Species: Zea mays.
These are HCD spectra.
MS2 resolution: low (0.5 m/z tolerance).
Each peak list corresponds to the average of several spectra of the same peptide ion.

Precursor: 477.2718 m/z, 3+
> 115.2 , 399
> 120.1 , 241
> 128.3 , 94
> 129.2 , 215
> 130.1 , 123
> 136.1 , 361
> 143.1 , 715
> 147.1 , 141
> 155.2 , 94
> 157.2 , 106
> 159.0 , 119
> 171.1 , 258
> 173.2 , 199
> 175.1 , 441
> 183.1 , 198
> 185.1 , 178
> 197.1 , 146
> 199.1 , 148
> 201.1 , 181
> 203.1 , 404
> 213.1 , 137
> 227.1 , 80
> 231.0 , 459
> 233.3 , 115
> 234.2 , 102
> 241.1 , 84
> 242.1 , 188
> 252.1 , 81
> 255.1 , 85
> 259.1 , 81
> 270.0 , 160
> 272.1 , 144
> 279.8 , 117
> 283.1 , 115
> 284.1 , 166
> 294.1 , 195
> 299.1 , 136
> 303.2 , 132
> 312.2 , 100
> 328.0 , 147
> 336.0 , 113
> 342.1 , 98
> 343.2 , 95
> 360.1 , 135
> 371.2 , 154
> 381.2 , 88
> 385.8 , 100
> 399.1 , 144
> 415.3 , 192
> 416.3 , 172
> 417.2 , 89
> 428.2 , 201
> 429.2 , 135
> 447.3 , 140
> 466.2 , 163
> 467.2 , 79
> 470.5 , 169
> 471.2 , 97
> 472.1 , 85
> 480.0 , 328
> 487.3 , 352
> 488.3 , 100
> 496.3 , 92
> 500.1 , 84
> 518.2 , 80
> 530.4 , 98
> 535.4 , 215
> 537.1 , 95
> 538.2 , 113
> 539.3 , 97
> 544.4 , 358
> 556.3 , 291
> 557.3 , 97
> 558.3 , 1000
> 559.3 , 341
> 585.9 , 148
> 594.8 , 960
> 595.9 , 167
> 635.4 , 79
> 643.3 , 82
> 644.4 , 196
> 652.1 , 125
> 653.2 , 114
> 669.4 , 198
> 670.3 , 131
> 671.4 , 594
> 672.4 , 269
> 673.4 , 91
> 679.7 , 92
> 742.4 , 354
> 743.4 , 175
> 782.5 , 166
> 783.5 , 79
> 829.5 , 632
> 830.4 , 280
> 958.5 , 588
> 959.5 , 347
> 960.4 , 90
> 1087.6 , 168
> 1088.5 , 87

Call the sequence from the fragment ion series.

The precursor sits at m/z 477.2718 with charge 3+, so the neutral mass is 1428.794 Da.

y series (read from the C-terminus; start 19.018, water plus a proton):
y1 175.1: +156.1 = R
y2 303.2: +128.1 = K/Q
y3 416.3: +113.1 = L/I
y4 487.3: +71.0 = A
y5 558.3: +71.0 = A
y6 671.4: +113.1 = L/I
y7 742.4: +71.0 = A
y8 829.5: +87.1 = S
y9 958.5: +129.0 = E
y10 1087.6: +129.1 = E
Last y -> MH+ (whole peptide): 342.2 = perhaps R + W (order unknown)

Reading the b ions from the N-terminus, with a proton (1.007) as the start:
b2 143.1: +142.1 = perhaps A + A
b3 242.1: +99.0 = V

b 242.1 plus y 1087.6 differs from the neutral mass plus two protons by 101.1 = T

The steps fix [142.1 Da]VTEESALAAL(K/Q)R, where a mass stands for residues that they leave open. L stands for leucine or isoleucine, which have the same mass.

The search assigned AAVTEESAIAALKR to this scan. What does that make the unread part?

- AA: calculated 142.074, observed 142.1
Calculated mass 1428.794 Da; observed 1428.794 Da.

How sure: very high, 99%
Peak annotations:
143.1  b2
175.1  y1
242.1  b3
279.8  y5^2
303.2  y2
415.3  y8^2
416.3  y3
480.0  y9^2
487.3  y4
488.3  y4 isotope
544.4  y10^2
558.3  y5
559.3  y5 isotope
594.8  y11^2
635.4  y12-H2O^2
644.4  y12^2
671.4  y6
672.4  y6 isotope
742.4  y7
743.4  y7 isotope
829.5  y8
830.4  y8 isotope
958.5  y9
959.5  y9 isotope
1087.6  y10
1088.5  y10 isotope